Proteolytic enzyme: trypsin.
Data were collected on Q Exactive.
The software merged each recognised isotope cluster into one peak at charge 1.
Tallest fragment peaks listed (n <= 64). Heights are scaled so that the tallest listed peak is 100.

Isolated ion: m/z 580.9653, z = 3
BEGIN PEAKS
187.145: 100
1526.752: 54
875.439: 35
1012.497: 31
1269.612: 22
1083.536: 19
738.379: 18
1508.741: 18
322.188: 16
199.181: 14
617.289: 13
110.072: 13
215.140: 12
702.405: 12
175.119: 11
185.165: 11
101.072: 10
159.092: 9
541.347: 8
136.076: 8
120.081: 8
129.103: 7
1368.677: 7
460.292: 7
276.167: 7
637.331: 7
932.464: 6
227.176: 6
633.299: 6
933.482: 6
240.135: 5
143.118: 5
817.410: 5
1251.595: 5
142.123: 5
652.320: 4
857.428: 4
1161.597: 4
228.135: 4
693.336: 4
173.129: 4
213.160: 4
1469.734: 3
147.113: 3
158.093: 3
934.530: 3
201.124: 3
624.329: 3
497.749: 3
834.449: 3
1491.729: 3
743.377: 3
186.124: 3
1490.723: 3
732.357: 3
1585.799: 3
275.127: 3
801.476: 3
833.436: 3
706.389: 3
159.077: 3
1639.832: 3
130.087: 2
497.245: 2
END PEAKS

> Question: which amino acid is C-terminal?
Arginine, R.

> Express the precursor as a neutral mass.
Computed: 1739.874 Da. Method: (m/z − 1.00728) × 3.

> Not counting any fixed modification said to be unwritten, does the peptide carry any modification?
No, none.

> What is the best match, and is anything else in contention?
1. TIGTVWAHHTSVEFR, near certain

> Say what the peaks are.
175.119 → y1
322.188 → y2
637.331 → y5
738.379 → y6
875.439 → y7
1012.497 → y8
1083.536 → y9
1269.612 → y10
1368.677 → y11
1469.734 → y12
1526.752 → y13
1639.832 → y14
215.140 → b2
158.093 → y1-17
857.428 → y7-18
497.749 → y8-18(2+)
1251.595 → y10-18
1508.741 → y13-18
187.145 → a2
159.077 → internal GT
173.129 → internal TV-28
201.124 → internal TV
275.127 → internal HH
110.072 → H immonium
120.081 → F immonium
159.092 → W immonium

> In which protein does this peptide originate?
Ribosomal protein L3, putative (Tb04.2L9.1330, Q581Q2), residues 152 to 166; the same sequence is also encoded elsewhere (other genes: 1).

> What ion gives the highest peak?
The signal at m/z 187.145 is annotated a2: the first 2 residues (TI), charge 1+, minus CO.